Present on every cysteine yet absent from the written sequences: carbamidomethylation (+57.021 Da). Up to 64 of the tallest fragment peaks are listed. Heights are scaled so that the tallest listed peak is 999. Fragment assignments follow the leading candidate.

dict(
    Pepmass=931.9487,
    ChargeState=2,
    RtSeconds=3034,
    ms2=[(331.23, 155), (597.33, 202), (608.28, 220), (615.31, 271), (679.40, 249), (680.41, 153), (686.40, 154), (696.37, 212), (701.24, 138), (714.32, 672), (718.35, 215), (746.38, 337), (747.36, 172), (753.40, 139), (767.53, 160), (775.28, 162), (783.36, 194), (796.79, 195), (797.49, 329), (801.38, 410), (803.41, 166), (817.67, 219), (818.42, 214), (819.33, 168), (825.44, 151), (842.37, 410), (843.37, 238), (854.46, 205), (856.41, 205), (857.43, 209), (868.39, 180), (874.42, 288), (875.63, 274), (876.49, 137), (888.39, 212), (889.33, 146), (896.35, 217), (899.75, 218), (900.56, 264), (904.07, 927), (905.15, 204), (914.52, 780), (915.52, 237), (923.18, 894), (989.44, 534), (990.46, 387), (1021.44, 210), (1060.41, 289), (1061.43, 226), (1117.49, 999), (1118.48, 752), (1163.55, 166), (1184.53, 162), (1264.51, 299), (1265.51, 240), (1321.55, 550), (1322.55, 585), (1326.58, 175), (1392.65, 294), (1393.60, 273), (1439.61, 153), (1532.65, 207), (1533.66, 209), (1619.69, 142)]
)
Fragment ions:
ion	m/z
y3	331.23
y5	608.28
y6	679.40
y7	842.37
y8	989.44
y9	1060.41
y10	1117.49
y11	1264.51
y12	1321.55
y13	1392.65
b7	746.38
b8	803.41
b9	874.42
b10	1021.44
b11	1184.53
b14	1532.65
b15	1619.69
y7-NH3	825.44
b9-H2O	856.41
a7	718.35
prec-H2O++	923.18
b7 M+1	747.36
y7 M+1	843.37
y8 M+1	990.46
y9 M+1	1061.43
y10 M+1	1118.48
y11 M+1	1265.51
y13 M+1	1393.60
b14 M+1	1533.66
Peptide: LDLEAGFGAFYANYSPK
Reliability: very high
Molecular formula: C88H123N19O26
Mass error: -3.1 ppm
Cleavages seen: 11 of 16
Observed mass: 1861.883 Da

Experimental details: Run on Orbitrap Fusion ETD, fragmented with CID. Fragments were measured at unit resolution, so match them within 0.5 m/z. Sample: chemically synthesised peptides.